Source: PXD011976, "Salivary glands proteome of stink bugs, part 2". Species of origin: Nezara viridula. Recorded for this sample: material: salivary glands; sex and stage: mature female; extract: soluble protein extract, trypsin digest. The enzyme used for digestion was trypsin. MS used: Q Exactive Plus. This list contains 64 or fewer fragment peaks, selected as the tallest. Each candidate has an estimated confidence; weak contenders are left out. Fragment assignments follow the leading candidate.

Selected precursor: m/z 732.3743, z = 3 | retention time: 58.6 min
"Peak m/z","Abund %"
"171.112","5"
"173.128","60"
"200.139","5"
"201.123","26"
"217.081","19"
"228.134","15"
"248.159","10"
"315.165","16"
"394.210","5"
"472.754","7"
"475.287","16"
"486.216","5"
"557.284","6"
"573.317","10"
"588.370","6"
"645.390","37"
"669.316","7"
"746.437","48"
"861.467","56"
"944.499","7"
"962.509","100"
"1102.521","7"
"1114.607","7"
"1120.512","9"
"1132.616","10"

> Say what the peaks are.
248.159,y2
475.287,y4
588.370,y5
645.390,y6
746.437,y7
861.467,y8
962.509,y9
1132.616,y11
201.123,b2
315.165,b3
557.284,b5
1120.512,b10
944.499,y9-H2O
472.754,y9-H2O 2+
1114.607,y11-H2O
173.128,a2
171.112,int(GI)
200.139,int(LN-CO)
217.081,int(TD)
228.134,int(LN)
486.216,int(NLEE)

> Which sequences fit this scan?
{"SLNLEEFTEGITDTGLNLTK": "very high, 99%"}

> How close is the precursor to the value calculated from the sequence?
Theoretical m/z = 732.3741, thus error = +0.3 ppm.

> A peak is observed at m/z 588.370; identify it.
m/z 588.370 represents y5, namely the last 5 residues (LNLTK), charge 1+.

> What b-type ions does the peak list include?
b2, b3, b5 and b10.